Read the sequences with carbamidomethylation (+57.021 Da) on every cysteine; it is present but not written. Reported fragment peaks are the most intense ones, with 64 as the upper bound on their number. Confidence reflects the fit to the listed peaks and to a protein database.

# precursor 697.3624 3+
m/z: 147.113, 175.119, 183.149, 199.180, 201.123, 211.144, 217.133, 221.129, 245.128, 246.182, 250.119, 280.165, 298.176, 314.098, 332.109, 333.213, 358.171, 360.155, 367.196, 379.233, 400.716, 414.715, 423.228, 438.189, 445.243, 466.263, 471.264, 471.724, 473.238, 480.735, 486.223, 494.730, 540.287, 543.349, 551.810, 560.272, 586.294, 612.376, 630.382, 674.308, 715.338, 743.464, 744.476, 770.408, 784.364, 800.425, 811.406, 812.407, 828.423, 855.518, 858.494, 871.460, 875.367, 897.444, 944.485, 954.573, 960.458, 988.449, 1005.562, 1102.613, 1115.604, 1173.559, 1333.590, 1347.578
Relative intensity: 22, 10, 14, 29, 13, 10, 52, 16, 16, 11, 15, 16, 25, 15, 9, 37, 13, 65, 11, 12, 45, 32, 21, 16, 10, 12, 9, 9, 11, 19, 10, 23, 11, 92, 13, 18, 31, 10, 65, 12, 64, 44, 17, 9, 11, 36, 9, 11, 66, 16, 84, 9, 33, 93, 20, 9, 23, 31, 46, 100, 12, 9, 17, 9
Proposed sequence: KARDDELCPFDISPISVK
Match confidence: fairly high
Could also be: n/a
Mods: only the fixed ones | Calculated mass: 2089.0514 Da | Precursor mass error: +6.7 ppm | Matched intensity: 67% | Backbone bonds with an ion: 13 of 17 | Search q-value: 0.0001
Labelled peaks: 1102.613 = y10, 543.349 = y5, 858.494 = y8, 828.423 = b7, 630.382 = y6, 360.155 = internal-PFD, 715.338 = b6, 217.133 = internal-PF-CO, 1005.562 = y9, 743.464 = y7, 333.213 = y3, 800.425 = a7, 414.715 = b7^2, 586.294 = b5, 988.449 = b8, 298.176 = internal-ISP, 494.730 = b8^2, 960.458 = a8, 147.113 = y1, 560.272 = internal-PFDIS, 245.128 = internal-PF, 280.165 = internal-ISP-H2O, 183.149 = internal-PI-CO, 201.123 = internal-IS, 551.810 = y10^2, 358.171 = b6^2, 674.308 = b11^2, 246.182 = y2, 473.238 = internal-PFDI, 612.376 = y6-H2O, 211.144 = internal-PI, 471.264 = b4

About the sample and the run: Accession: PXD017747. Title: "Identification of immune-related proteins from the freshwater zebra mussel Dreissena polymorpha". Sample origin: Dreissena polymorpha. The digest was prepared with trypsin. Mass spectrometer: Q Exactive HF.